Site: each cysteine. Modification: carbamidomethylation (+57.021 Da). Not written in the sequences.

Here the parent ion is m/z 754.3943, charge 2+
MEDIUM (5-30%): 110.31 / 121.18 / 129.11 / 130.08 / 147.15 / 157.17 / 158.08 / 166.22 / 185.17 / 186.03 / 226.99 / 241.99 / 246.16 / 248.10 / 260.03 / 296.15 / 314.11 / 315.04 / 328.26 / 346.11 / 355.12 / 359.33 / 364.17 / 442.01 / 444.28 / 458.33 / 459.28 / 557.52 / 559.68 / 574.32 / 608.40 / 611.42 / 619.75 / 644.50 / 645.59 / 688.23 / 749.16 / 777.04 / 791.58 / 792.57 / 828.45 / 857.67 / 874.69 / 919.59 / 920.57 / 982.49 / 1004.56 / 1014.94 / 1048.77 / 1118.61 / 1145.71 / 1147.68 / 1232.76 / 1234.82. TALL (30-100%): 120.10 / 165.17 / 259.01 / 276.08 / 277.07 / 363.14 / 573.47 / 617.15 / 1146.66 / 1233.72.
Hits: {"FQSPEQFADVIVK": "99%"}
Elemental formula: C70H106N16O21; Monoisotopic mass: 1506.7718 Da; Explained intensity: 41%; Order not fixed by the main ion series: F1-Q2
Fragment assignments:
129.11: y1-H2O
130.08: y1-NH3
147.15: y1
246.16: y2
248.10: a2
276.08: b2
346.11: b3-NH3
359.33: y3
363.14: b3
458.33: y4
459.28: y4 iso1
573.47: y5
574.32: y5 iso1
617.15: y11++
644.50: y6
645.59: y6 iso1
791.58: y7
919.59: y8
920.57: y8 iso1
1048.77: y9
1145.71: y10
1232.76: y11

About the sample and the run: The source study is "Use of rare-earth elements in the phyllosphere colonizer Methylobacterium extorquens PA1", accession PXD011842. Species of origin: Methylorubrum extorquens PA1. The sample: strain: PA1; material: bacterial cells. The protease here was trypsin. Data were collected with HCD fragmentation on Orbitrap Fusion. Low-resolution MS/MS; allow 0.5 m/z on fragment masses.